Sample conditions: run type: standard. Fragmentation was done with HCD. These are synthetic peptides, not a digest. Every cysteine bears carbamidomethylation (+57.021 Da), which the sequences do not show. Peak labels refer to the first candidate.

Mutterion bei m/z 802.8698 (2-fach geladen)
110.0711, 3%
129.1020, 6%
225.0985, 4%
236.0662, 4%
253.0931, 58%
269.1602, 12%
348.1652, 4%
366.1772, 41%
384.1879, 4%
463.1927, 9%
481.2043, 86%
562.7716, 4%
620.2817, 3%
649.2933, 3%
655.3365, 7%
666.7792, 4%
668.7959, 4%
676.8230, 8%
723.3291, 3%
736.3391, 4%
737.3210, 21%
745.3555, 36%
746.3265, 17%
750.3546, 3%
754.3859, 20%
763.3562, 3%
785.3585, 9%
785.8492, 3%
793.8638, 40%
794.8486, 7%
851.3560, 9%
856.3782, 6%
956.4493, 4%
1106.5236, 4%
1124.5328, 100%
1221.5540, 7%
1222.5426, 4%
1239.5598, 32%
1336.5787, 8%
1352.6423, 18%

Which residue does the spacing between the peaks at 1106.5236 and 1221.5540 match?
The interval measures 115.0304 and matches aspartate (D), residue mass 115.0269.

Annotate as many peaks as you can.
269.1602 → y2 +HL
384.1879 → y3 +D
754.3859 → y6 +VRD
956.4493 → y8 +SD
1124.5328 → y10 +PA
562.7716 → y10^2+
1239.5598 → y11 +D
620.2817 → y11^2+
1352.6423 → y12 +L
676.8230 → y12^2+
745.3555 → y13^2+ +H
253.0931 → b2 +DH
366.1772 → b3 +L
481.2043 → b4 +D
649.2933 → b6 +PA
851.3560 → b8 +SD
1106.5236 → b10 +VR
1221.5540 → b11 +D
1336.5787 → b12 +D
668.7959 → b12^2+
737.3210 → b13^2+ +H
1222.5426 → y11-NH3
348.1652 → b3-H2O
463.1927 → b4-H2O
225.0985 → a2
793.8638 → p-H2O^2+
110.0711 → Imm-H

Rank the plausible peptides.
DHLDPASDVRDDHL
Assignment confidence: 99%

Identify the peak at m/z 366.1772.
m/z 366.1772: b3, the first 3 residues (DHL), charge 1+.

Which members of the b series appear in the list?
b2, b3, b4, b6, b8, b10, b11, b12 and b13.

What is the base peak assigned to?
m/z: 1124.5328 | Ion: y10 | Description: the last 10 residues (PASDVRDDHL), charge 1+